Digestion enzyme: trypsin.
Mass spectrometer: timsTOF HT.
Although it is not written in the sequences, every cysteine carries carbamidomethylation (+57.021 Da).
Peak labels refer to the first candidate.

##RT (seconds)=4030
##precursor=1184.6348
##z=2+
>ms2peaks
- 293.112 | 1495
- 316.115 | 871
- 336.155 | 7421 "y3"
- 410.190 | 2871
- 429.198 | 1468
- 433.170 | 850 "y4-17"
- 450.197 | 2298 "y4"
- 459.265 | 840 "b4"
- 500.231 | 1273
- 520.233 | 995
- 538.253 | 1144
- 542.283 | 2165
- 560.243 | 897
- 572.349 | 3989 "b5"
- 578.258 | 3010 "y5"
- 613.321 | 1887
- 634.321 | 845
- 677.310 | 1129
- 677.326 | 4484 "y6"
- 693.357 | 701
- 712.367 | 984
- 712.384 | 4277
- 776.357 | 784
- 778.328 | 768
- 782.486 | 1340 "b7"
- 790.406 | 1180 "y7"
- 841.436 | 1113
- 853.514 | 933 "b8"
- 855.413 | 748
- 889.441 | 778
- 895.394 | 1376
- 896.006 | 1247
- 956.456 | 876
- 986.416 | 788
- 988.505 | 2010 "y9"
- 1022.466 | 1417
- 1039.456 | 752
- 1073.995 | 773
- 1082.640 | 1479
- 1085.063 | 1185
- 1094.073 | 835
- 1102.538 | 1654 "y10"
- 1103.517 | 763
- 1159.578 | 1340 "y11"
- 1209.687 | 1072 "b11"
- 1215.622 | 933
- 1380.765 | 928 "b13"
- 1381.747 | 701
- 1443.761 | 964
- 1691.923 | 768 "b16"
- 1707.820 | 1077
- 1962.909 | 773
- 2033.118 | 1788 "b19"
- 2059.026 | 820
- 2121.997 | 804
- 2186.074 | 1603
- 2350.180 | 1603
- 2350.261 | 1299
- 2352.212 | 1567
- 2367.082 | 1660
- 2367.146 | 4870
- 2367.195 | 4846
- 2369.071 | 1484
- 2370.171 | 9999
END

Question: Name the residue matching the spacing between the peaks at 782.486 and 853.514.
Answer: The interval measures 71.028 and matches alanine (A), residue mass 71.037.

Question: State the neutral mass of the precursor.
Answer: By the relation M = (m/z − 1.00728) × 2, M is 2367.255 Da.

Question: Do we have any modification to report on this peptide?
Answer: No modification to report.

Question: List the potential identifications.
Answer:
* FTLPIPLAEVQGNPTIVQNPGY	near certain, 99%

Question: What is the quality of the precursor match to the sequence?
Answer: A theoretical m/z of 1184.6310 puts the error at +3.2 ppm.